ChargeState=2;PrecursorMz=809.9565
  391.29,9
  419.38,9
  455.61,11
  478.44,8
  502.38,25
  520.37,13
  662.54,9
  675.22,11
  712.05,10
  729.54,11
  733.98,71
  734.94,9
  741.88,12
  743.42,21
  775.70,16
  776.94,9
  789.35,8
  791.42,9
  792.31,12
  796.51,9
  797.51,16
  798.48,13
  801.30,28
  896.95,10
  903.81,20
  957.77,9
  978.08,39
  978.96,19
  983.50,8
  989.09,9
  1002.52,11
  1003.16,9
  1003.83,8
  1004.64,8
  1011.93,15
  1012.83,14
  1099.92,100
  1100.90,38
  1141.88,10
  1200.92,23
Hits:
- [-17.0265]-QHGLTPVQLALGFVR [confident]
Monoisotopic mass: 1617.8991 Da
Bond coverage: 6 of 14
Observed mass: 1617.898 Da
Order not fixed by the main ion series: Q1-L4, P6-V7, A10-L11, G12-R15
Fragment ions:
mz,ion
478.44,y4
662.54,y6
775.70,y7
903.81,y8
1099.92,y10
1200.92,y11
419.38,b4
520.37,b5
957.77,b9
1141.88,b11
502.38,b5-18
391.29,a4
801.30,p-18^2
1100.90,y10 isotope

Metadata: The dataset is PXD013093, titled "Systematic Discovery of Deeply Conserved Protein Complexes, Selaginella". The sample was taken from Selaginella moellendorffii. Sample details: run type: fraction series; material: green tissue; extract: native protein extract, size exclusion chromatography; fraction: SEC fraction 26. The protease used was trypsin. Mass spectrometer: Orbitrap Fusion Lumos. Low-resolution MS/MS; allow 0.5 m/z on fragment masses.